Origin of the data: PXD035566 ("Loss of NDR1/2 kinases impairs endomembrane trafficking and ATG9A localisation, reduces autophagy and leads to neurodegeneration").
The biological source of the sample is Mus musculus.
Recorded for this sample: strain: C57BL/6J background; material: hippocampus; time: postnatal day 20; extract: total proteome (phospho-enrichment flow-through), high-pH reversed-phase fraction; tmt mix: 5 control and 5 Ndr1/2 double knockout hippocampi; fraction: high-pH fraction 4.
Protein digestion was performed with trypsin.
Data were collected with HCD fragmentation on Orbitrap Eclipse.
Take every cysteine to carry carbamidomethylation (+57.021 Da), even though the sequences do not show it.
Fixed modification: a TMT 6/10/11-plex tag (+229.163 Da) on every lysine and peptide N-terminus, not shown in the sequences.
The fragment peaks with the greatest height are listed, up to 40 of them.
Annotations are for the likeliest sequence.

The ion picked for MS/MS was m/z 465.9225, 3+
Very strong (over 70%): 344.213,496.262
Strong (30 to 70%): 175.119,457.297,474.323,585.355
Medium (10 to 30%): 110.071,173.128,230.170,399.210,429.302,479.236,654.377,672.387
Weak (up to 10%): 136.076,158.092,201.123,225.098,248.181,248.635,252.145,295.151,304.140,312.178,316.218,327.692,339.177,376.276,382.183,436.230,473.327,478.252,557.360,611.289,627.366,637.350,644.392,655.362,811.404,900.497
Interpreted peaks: {"175.119": "y1", "312.178": "y2", "399.210": "y3", "496.262": "y4", "248.635": "y4²⁺", "611.289": "y5", "811.404": "y7", "344.213": "b1", "457.297": "b2", "585.355": "b3", "672.387": "b4", "900.497": "b6", "158.092": "y1-NH3", "295.151": "y2-NH3", "382.183": "y3-NH3", "478.252": "y4-H2O", "479.236": "y4-NH3", "654.377": "b4-H2O", "655.362": "b4-NH3", "316.218": "a1", "429.302": "a2", "557.360": "a3", "644.392": "a4", "173.128": "int. SL-CO", "201.123": "int. SL", "225.098": "int. SH", "110.071": "imm(H)", "230.170": "intact tag"}
Proposed peptides:
#1 NLQSLDPSHR, high, 99%
Chemical formula: C56[13C]4H99N18[15N]O19
Theoretical neutral mass: 1394.7469 Da
Mass error: -0.9 ppm
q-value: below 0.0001
Protein's organism: Mus musculus
Stretches of unproven order: none